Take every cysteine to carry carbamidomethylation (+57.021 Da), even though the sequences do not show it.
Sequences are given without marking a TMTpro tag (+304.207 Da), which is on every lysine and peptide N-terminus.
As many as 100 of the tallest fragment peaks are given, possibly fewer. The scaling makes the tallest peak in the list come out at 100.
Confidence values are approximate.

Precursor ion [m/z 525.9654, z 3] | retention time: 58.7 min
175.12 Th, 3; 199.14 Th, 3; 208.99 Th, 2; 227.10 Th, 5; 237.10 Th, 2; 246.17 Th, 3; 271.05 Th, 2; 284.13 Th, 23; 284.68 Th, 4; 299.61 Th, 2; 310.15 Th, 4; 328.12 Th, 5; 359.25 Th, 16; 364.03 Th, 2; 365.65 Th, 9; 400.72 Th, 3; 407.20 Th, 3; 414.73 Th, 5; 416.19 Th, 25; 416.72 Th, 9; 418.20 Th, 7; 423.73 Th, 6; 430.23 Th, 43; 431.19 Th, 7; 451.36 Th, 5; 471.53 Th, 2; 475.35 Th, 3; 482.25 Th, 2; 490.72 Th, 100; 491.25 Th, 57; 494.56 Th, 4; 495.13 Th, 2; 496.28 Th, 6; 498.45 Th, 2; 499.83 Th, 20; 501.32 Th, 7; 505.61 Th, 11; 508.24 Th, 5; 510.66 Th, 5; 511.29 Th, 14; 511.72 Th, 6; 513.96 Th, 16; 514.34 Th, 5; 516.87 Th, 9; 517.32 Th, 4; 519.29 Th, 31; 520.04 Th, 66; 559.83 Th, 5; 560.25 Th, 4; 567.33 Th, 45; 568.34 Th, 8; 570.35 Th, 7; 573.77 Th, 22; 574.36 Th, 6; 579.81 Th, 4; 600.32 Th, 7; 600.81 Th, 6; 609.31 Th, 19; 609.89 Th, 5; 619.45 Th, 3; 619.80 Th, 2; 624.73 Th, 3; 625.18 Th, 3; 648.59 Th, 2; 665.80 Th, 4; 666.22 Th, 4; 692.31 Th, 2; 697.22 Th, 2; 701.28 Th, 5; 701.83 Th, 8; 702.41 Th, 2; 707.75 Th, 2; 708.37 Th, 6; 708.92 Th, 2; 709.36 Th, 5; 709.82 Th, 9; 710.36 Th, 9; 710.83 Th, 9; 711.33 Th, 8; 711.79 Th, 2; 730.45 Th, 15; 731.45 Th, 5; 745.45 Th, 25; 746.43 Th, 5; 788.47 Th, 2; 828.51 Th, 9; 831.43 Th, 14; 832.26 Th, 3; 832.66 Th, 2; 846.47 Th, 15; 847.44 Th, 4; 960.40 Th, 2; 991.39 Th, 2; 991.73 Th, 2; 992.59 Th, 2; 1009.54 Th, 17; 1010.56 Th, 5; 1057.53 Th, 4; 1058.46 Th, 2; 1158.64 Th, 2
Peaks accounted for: 175.12 (y1); 246.17 (y2); 284.13 (y5++); 359.25 (y3); 365.65 (y6++); 416.19 (y7++); 418.20 (b1); 423.73 (b5++); 430.23 (y4); 431.19 (y4 13C); 491.25 (a2); 501.32 (b2-H2O); 505.61 (b6++); 519.29 (b2); 520.04 (p-H2O+++); 567.33 (y5); 568.34 (y5 13C); 573.77 (b7++); 579.81 (y10++); 609.31 (b8++); 730.45 (y6); 731.45 (y6 13C); 745.45 (b4); 746.43 (b4 13C); 828.51 (b5-H2O); 831.43 (y7); 832.26 (y7 13C); 846.47 (b5); 847.44 (b5 13C); 960.40 (y8); 1009.54 (b6); 1010.56 (b6 13C); 1057.53 (y9); 1058.46 (y9 13C); 1158.64 (y10)
Likeliest peptide: LTPETYHALAR
Est. probability: 0.99
Alternative assignments: -
Modifications: only the fixed ones; Chemical formula: C65[13C]7H115N17[15N]2O20; Explained intensity: 57%; Bond coverage: 10 of 10; Observed mass: 1574.874 Da; Order taken from the database: none

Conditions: Species sampled: Streptomyces formicae. The digesting enzyme was trypsin. Instrument used: Orbitrap Eclipse. Fragmentation used: CID. MS2 resolution: low (0.5 m/z tolerance).